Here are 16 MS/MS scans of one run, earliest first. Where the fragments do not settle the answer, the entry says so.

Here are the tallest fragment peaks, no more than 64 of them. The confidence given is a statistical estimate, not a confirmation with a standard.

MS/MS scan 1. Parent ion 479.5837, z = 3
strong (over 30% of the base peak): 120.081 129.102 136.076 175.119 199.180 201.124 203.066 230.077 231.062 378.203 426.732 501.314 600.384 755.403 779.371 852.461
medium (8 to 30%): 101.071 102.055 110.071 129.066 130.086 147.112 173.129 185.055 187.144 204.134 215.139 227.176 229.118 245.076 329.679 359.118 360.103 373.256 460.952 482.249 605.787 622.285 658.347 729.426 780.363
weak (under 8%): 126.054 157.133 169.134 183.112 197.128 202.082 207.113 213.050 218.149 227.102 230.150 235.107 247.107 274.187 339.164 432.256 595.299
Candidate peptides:
1. LINDEPPPEKER, 0.99
Chemical formula: C62H101N17O22; Error: -1.0 ppm; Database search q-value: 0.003
Fragment ions: 175.119 y1, 432.256 y3, 658.347 y5, 329.679 y5++, 755.403 y6, 378.203 y6++, 852.461 y7, 426.732 y7++, 605.787 y10++, 227.176 b2, 482.249 y8-H2O++, 199.180 a2, 359.118 internal-NDE, 102.055 imm. E

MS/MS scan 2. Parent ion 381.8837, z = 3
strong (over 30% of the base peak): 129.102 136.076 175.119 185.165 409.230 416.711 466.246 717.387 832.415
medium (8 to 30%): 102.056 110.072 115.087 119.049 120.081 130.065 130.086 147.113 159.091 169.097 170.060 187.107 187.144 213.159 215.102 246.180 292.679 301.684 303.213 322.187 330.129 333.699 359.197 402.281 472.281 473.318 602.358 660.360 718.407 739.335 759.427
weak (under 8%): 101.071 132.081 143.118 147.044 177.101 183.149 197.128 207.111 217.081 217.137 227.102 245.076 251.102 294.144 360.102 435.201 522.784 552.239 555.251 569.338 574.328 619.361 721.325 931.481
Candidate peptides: unidentified

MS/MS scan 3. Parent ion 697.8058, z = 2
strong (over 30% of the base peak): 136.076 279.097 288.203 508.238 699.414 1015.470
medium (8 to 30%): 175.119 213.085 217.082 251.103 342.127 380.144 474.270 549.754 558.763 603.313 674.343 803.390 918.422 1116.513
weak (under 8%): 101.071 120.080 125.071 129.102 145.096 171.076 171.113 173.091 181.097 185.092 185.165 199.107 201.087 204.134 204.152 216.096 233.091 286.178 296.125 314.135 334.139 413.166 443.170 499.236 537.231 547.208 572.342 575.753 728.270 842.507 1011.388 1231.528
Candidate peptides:
1. YDTPDEAEAD[+14.0157]VR, 0.70
2. YDTPDEAEADVR[+14.0157], 0.10
Fragment ions (best match): 175.119 y1, 474.270 y4, 603.313 y5, 674.343 y6, 803.390 y7, 918.422 y8, 1015.470 y9, 508.238 y9++, 1116.513 y10, 558.763 y10++, 1231.528 y11, 279.097 b2, 380.144 b3, 499.236 y9-H2O++, 549.754 y10-H2O++, 251.103 a2, 171.113 internal-TP-CO, 173.091 internal-EA-CO, 181.097 internal-TP-H2O, 185.092 internal-PD-CO, 199.107 internal-TP, 201.087 internal-EA, 213.085 internal-PD, 217.082 internal-DT, 296.125 internal-DTP-H2O, 314.135 internal-DTP, 342.127 internal-PDE, 413.166 internal-PDEA, 136.076 imm. Y

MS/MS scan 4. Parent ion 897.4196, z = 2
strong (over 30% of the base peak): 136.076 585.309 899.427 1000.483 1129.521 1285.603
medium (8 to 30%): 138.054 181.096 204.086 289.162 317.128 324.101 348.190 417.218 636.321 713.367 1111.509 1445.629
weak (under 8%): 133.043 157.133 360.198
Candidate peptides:
1. LAYC[+57.0215]GVETGEQPAGAGGR picked at isotope +1, 0.99
Chemical formula: C74H117N23O27S; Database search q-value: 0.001
Fragment ions: 289.162 y3, 360.198 y4, 417.218 y5, 585.309 y7, 713.367 y8, 899.427 y10, 1000.483 y11, 1129.521 y12, 1285.603 y14, 1445.629 y15, 348.190 b3, 1111.509 y12-H2O, 157.133 a2, 317.128 internal-C[+57.0215]GV, 324.101 internal-YC[+57.0215], 133.043 imm. C(cam), 136.076 imm. Y

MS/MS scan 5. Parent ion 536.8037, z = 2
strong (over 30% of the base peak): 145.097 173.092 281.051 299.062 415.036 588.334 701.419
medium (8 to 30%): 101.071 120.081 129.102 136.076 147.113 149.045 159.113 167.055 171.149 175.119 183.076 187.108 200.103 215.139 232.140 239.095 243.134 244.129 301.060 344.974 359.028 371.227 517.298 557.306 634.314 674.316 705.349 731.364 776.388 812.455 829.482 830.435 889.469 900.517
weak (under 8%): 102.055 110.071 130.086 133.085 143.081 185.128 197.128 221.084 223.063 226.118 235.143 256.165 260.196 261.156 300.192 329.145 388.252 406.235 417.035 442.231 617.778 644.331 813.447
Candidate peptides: no confident match

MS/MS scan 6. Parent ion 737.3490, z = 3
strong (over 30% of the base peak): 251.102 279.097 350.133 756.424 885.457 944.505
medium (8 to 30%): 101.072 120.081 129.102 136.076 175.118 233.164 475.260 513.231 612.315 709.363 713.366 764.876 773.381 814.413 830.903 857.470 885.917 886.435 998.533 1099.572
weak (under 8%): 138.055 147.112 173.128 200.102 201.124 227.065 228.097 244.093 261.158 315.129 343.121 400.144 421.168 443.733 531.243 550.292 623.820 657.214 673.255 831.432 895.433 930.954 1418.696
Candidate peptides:
1. DYAAQDQGNFTIATTHTQAR picked at isotope +1, 0.99
Chemical formula: C93H141N29O34; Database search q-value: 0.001
Fragment ions: 175.118 y1, 475.260 y4, 612.315 y5, 713.366 y6, 814.413 y7, 885.457 y8, 998.533 y9, 1099.572 y10, 550.292 y10++, 623.820 y11++, 709.363 y13++, 773.381 y14++, 830.903 y15++, 279.097 b2, 350.133 b3, 421.168 b4, 764.876 y14-NH3++, 885.917 y16-H2O++, 886.435 y16-NH3++, 251.102 a2, 200.102 internal-AQ, 244.093 internal-QD, 315.129 internal-AQD, 101.072 imm. Q, 120.081 imm. F, 136.076 imm. Y

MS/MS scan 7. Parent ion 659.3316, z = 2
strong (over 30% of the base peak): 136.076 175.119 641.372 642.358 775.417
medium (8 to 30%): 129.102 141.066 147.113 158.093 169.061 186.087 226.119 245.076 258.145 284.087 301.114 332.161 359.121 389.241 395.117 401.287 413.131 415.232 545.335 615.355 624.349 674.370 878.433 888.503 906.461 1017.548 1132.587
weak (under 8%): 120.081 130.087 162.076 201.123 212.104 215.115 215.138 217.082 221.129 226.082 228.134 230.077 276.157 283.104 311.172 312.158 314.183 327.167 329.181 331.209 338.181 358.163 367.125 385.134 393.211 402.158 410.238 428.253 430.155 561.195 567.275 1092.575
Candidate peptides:
1. ANDELTEGVLEK, 0.99
Chemical formula: C55H92N14O23; Error: +2.0 ppm; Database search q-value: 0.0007
Fragment ions: 147.113 y1, 276.157 y2, 389.241 y3, 545.335 y5, 674.370 y6, 775.417 y7, 888.503 y8, 1017.548 y9, 1132.587 y10, 186.087 b2, 301.114 b3, 430.155 b4, 129.102 y1-H2O, 130.087 y1-NH3, 258.145 y2-H2O, 329.181 y6-NH3++, 169.061 b2-NH3, 283.104 b3-H2O, 284.087 b3-NH3, 413.131 b4-NH3, 158.093 a2, 358.163 internal-DEL, 359.121 internal-NDE

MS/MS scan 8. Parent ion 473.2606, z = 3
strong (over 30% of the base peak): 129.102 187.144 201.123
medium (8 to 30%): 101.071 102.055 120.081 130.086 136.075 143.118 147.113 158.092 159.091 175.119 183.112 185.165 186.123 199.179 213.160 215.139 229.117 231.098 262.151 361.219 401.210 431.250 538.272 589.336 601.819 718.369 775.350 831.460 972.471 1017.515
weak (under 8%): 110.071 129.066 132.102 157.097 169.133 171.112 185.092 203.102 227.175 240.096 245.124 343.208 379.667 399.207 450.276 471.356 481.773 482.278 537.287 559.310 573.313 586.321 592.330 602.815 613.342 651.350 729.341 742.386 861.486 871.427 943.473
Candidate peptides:
1. TIGKGEIEDIVSR picked at isotope +1, 0.99
Chemical formula: C60H105N17O22; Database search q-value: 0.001
Fragment ions: 175.119 y1, 262.151 y2, 361.219 y3, 589.336 y5, 718.369 y6, 831.460 y7, 1017.515 y9, 573.313 y10++, 601.819 y11++, 215.139 b2, 586.321 b6, 943.473 b9, 158.092 y1-NH3, 245.124 y2-NH3, 343.208 y3-H2O, 187.144 a2, 102.055 imm. E

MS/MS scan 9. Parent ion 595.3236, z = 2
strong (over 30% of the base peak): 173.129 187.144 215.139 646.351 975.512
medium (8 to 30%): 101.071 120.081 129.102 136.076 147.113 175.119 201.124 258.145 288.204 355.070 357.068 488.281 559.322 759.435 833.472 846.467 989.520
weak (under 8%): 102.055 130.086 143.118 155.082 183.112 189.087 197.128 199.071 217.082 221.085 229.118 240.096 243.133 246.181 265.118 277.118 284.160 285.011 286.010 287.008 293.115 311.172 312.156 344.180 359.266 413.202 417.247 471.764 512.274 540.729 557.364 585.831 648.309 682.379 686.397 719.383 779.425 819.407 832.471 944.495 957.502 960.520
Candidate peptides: unidentified

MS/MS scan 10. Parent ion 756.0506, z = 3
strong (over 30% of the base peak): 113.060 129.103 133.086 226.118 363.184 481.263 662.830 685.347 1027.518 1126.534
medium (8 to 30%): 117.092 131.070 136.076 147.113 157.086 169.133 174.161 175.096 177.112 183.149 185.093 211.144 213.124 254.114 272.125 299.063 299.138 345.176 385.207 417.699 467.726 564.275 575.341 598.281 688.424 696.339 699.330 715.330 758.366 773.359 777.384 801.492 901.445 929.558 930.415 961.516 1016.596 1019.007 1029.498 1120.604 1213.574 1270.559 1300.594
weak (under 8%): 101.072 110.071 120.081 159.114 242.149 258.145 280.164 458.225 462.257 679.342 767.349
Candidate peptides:
1. GSVTAGNSSQTSDGSGALILVSEK picked at isotope +1, 0.85
Chemical formula: C92H157N27O39; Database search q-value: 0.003
Fragment ions: 147.113 y1, 363.184 y3, 462.257 y4, 575.341 y5, 688.424 y6, 801.492 y7, 929.558 y9, 1016.596 y10, 345.176 b4, 129.103 y1-H2O, 258.145 y2-H2O, 226.118 b3-H2O, 101.072 imm. Q

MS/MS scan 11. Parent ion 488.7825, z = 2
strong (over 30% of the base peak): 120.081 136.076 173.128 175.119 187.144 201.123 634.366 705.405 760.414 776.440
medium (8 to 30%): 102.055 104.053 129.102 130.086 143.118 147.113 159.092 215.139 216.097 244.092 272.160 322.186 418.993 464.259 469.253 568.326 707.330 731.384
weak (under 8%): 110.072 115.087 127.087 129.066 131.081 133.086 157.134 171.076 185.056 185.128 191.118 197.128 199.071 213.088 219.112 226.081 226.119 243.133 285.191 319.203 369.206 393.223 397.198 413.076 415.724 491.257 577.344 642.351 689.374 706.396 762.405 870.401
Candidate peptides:
1. SLAAGIAAFR, 0.99
Chemical formula: C44H73N13O12; Error: +0.3 ppm; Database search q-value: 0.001
Fragment ions: 175.119 y1, 322.186 y2, 393.223 y3, 464.259 y4, 577.344 y5, 634.366 y6, 705.405 y7, 776.440 y8, 201.123 b2, 272.160 b3, 173.128 a2, 129.066 internal-AG, 157.134 internal-LA-CO, 185.128 internal-LA, 191.118 internal-AF-CO, 219.112 internal-AF, 120.081 imm. F

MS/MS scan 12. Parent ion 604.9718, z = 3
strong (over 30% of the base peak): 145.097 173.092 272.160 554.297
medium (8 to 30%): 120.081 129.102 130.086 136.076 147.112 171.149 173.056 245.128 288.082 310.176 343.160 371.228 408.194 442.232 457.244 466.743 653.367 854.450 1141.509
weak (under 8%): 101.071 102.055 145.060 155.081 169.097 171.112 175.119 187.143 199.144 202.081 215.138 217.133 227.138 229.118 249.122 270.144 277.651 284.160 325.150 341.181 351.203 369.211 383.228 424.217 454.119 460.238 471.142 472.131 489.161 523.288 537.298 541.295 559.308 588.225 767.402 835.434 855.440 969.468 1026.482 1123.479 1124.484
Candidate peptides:
1. TAVVSTIN[+0.9840]GDSNVPFYK, 0.90
Chemical formula: C81H125N19O28; Error: -0.3 ppm
Fragment ions: 147.112 y1, 310.176 y2, 457.244 y3, 554.297 y4, 277.651 y4++, 653.367 y5, 767.402 y6, 969.468 y8, 1026.482 y9, 1141.509 y10, 173.092 b2, 272.160 b3, 371.228 b4, 559.308 b6, 129.102 y1-H2O, 130.086 y1-NH3, 1124.484 y10-NH3, 155.081 b2-H2O, 541.295 b6-H2O, 145.097 a2, 145.060 internal-N[+0.9840]G-CO, 171.112 internal-AV, 171.149 internal-VV-CO, 173.056 internal-N[+0.9840]G, 187.143 internal-TI-CO, 199.144 internal-VV, 202.081 internal-SN, 215.138 internal-TI, 217.133 internal-PF-CO, 229.118 internal-IN[+0.9840], 245.128 internal-PF, 288.082 internal-N[+0.9840]GD, 408.194 internal-PFY, 120.081 imm. F, 136.076 imm. Y

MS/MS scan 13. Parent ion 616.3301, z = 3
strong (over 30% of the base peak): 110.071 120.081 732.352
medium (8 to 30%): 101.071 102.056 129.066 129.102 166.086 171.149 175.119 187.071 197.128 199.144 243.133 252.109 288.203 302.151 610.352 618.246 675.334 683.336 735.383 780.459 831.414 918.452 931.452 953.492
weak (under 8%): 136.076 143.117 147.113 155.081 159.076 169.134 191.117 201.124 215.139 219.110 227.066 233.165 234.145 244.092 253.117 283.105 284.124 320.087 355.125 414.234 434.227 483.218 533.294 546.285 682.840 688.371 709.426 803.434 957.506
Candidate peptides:
1. AKDVPVVAFSVGEEELR picked at isotope +2, 0.99
Chemical formula: C82H133N21O27; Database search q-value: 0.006
Fragment ions: 175.119 y1, 288.203 y2, 546.285 y4, 675.334 y5, 732.352 y6, 831.414 y7, 918.452 y8, 414.234 b4, 610.352 b6, 709.426 b7, 780.459 b8, 159.076 internal-GE-CO, 169.134 internal-VP-CO, 171.149 internal-VV-CO, 187.071 internal-GE, 191.117 internal-AF-CO, 197.128 internal-VP, 199.144 internal-VV, 215.139 internal-EL-CO, 219.110 internal-AF, 243.133 internal-EL, 102.056 imm. E, 120.081 imm. F

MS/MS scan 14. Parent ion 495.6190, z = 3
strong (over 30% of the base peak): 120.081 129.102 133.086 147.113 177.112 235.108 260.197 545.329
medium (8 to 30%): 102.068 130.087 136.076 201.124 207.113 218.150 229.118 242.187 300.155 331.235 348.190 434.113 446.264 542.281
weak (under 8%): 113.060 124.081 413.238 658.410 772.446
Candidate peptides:
1. VEALEVANLVEVAK picked at isotope +1, 0.99
Chemical formula: C66H114N16O22; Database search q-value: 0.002
Fragment ions: 147.113 y1, 218.150 y2, 446.264 y4, 545.329 y5, 658.410 y6, 229.118 b2, 300.155 b3, 413.238 b4, 542.281 b5, 129.102 y1-H2O, 130.087 y1-NH3, 201.124 a2

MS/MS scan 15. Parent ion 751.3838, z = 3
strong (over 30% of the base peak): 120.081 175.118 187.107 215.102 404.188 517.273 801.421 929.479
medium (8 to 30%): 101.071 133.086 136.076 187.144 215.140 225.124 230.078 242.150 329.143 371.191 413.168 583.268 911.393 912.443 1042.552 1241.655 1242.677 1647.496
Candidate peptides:
1. DVNPDEAVAVGAAIQGQVLGGDR picked at isotope +1, 0.90
Chemical formula: C94H155N29O35; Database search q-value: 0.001
Fragment ions: 175.118 y1, 404.188 y4, 517.273 y5, 801.421 y8, 929.479 y9, 1042.552 y10, 1241.655 y13, 215.102 b2, 329.143 b3, 912.443 y9-NH3, 187.107 a2, 230.078 internal-GGD, 242.150 internal-IQ, 371.191 internal-EAVA, 413.168 internal-PDEA, 583.268 internal-PDEAVA, 101.071 imm. Q

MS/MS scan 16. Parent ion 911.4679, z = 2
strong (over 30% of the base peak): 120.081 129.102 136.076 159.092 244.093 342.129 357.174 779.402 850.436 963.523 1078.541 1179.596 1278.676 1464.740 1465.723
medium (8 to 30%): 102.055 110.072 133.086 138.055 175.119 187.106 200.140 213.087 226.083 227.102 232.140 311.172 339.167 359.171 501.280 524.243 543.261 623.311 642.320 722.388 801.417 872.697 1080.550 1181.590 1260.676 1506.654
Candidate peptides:
1. ENIWVTDLAGVVYEGR picked at isotope +1, 0.99
Chemical formula: C82H125N21O26; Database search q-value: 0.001
Fragment ions: 175.119 y1, 232.140 y2, 524.243 y4, 623.311 y5, 722.388 y6, 779.402 y7, 850.436 y8, 963.523 y9, 1078.541 y10, 1179.596 y11, 1278.676 y12, 1464.740 y13, 244.093 b2, 357.174 b3, 543.261 b4, 642.320 b5, 1260.676 y12-H2O, 226.083 b2-H2O, 339.167 b3-H2O, 1181.590 b11-NH3, 102.055 a1, 136.076 imm. Y, 159.092 imm. W

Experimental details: Proteolytic enzyme: trypsin. Fragmentation by HCD; spectra measured on Q Exactive HF.